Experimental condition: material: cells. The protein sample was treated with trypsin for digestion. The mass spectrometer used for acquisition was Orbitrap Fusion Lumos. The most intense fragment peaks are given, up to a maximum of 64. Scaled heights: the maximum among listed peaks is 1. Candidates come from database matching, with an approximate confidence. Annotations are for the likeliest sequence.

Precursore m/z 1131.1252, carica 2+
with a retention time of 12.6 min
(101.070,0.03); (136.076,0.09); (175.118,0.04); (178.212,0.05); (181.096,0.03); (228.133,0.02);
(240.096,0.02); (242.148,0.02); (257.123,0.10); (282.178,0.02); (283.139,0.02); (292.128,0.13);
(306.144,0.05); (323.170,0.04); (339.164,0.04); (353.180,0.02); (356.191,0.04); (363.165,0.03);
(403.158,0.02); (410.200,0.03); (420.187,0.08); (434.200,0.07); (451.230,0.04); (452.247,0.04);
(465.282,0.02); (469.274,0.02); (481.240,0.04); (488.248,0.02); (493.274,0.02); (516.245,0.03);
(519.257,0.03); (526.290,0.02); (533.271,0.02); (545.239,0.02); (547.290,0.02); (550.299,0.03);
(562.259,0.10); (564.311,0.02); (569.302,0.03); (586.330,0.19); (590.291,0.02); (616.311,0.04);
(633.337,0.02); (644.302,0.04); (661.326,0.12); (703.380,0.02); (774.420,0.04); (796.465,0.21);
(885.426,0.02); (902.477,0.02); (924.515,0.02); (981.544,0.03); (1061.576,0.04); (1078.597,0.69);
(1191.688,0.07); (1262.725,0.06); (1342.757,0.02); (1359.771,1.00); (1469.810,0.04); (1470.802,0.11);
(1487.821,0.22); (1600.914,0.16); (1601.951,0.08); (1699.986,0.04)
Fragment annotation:
175.118	y1
586.330	y6
796.465	y8
924.515	y9
981.544	y10
1078.597	y11
1191.688	y12
1262.725	y13
1359.771	y14
1487.821	y15
1600.914	y16
1699.986	y17
306.144	b3
434.200	b4
562.259	b5
661.326	b6
774.420	b7
902.477	b8
569.302	y6-NH3
1061.576	y11-NH3
1342.757	y14-NH3
1469.810	y15-H2O
1470.802	y15-NH3
545.239	b5-NH3
644.302	b6-NH3
633.337	a6
228.133	internal QV
242.148	internal IQ
257.123	internal QQ
282.178	internal PAL
283.139	internal PGQ
292.128	internal YQ
356.191	internal QQV
363.165	internal AYQ
420.187	internal YQQ
469.274	internal QQVI
493.274	internal PGQPL
519.257	internal YQQV
564.311	internal PALPGQ
101.070	Imm-Q
136.076	Imm-Y
Likeliest peptide: AAYQQVIQPALPGQPLPGASVR - almost certain
Measured neutral mass: 2260.236 Da
Order not fixed by the main ion series: A1-Y3, P15-L16, P17-V21